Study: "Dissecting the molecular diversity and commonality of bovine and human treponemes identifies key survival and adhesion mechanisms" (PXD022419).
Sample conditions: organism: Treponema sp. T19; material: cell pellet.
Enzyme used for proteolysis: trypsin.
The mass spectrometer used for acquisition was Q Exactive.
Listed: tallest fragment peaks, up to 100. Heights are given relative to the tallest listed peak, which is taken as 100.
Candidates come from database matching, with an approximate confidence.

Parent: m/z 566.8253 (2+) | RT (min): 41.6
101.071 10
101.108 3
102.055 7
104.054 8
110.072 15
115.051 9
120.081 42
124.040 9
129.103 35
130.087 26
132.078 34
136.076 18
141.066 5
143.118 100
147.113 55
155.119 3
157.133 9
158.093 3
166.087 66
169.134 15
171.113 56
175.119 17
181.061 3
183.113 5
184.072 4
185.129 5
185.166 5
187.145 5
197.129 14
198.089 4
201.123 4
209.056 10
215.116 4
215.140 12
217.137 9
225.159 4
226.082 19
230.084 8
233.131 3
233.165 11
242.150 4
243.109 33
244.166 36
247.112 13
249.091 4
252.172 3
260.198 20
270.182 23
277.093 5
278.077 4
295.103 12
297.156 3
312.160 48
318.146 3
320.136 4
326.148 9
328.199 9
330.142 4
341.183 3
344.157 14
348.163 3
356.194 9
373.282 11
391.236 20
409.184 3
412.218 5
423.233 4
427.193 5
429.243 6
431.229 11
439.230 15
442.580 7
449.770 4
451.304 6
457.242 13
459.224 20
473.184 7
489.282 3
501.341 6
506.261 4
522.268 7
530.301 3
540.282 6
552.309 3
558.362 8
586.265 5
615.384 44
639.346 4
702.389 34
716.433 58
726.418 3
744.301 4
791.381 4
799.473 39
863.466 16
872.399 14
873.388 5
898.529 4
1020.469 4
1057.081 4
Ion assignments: 147.113 [y1], 260.198 [y2], 373.282 [y3], 501.341 [y5], 558.362 [y6], 615.384 [y7], 716.433 [y8], 863.466 [y9], 171.113 [b2], 270.182 [b3], 129.103 [y1-H2O], 130.087 [y1-NH3], 799.473 [y9-CH4SO], 423.233 [y9-H2O++], 252.172 [b3-H2O], 143.118 [a2], 242.150 [int(GAL)], 243.109 [int(GGGA)], 101.108 [immonium K], 104.054 [immonium M]
Ranking:
1. GIVM[Oxidation]TGGGALLK (confidence 99%)
Chemical formula: C49H89N13O15S
Backbone bonds with an ion: 9 of 11
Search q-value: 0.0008
From protein: Cell shape-determining protein MreB (mreB, A0AA87NNX8)
Stretches of unproven order: G1-I2, G8-A9